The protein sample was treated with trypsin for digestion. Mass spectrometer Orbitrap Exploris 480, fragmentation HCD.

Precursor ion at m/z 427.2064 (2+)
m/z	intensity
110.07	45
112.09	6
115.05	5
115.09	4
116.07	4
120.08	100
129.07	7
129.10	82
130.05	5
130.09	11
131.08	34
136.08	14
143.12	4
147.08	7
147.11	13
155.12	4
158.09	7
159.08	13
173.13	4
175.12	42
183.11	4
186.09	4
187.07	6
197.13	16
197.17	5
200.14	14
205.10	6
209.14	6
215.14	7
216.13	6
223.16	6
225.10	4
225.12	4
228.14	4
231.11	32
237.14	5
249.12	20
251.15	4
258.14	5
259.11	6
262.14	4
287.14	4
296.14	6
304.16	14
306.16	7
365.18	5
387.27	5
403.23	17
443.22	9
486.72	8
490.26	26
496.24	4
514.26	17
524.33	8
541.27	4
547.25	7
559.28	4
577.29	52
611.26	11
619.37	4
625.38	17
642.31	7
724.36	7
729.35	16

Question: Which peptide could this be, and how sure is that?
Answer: EFSSVER (confident)

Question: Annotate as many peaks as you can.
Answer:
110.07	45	none
112.09	6	R-NH3 immonium
115.05	5	none
115.09	4	none
116.07	4	none
120.08	100	F immonium
129.07	7	none
129.10	82	none
130.05	5	none
130.09	11	none
131.08	34	none
136.08	14	none
143.12	4	none
147.08	7	none
147.11	13	none
155.12	4	none
158.09	7	y(1)-NH3
159.08	13	none
173.13	4	none
175.12	42	y(1)
183.11	4	none
186.09	4	none
187.07	6	none
197.13	16	none
197.17	5	none
200.14	14	none
205.10	6	none
209.14	6	none
215.14	7	none
216.13	6	none
223.16	6	none
225.10	4	none
225.12	4	none
228.14	4	none
231.11	32	none
237.14	5	none
249.12	20	a(2)
251.15	4	none
258.14	5	none
259.11	6	b(2)-H2O
262.14	4	none
287.14	4	y(2)-NH3
296.14	6	none
304.16	14	y(2)
306.16	7	none
365.18	5	none
387.27	5	none
403.23	17	y(3)
443.22	9	none
486.72	8	none
490.26	26	y(4)
496.24	4	none
514.26	17	none
524.33	8	none
541.27	4	none
547.25	7	none
559.28	4	y(5)-H2O
577.29	52	y(5)
611.26	11	none
619.37	4	none
625.38	17	none
642.31	7	none
724.36	7	y(6)
729.35	16	none
Looks chimeric with: SAFGGESQAHMR (3+, m/z 426.53): b(2) 159.08, y(2) 306.16, y(3) 443.22, y(4) 514.26, y(5) 642.31, y(6) 729.35